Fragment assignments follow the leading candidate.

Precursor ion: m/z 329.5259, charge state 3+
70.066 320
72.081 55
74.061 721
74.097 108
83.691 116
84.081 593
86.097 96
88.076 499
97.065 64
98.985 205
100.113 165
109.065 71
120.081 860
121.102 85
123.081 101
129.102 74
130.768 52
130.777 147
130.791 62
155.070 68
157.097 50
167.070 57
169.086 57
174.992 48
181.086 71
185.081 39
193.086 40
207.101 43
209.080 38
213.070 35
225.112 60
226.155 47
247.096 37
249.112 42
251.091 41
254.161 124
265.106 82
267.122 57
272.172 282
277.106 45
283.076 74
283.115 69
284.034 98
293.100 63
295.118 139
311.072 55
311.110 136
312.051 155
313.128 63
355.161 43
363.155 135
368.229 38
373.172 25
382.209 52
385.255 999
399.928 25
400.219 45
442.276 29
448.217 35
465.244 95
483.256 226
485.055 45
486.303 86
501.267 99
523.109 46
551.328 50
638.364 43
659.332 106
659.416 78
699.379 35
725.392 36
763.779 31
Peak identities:
385.255 y3
486.303 y4
226.155 b2
157.097 b3^2+
400.219 b4
501.267 b5
368.229 y3-NH3
382.209 b4-H2O
483.256 b5-H2O
373.172 int. PSST
70.066 imm P
74.061 imm T
84.081 imm K-NH3
86.097 imm L/I
Assignment: KPSSTTPRL (99%)
PTMs: none; Molecular formula: C42H75N13O14; Error: +0.2 ppm; Backbone bonds with an ion: 5 of 8; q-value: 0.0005; Protein match: Microtubule-associated protein 4 (MAP4, P27816); Species: Homo sapiens; Residues whose order the peaks leave open: K1-P2, P7-L9

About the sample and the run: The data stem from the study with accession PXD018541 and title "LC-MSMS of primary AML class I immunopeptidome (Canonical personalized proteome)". Taxonomy: Homo sapiens. No protease was used to prepare these peptides. Spectra from Q Exactive HF.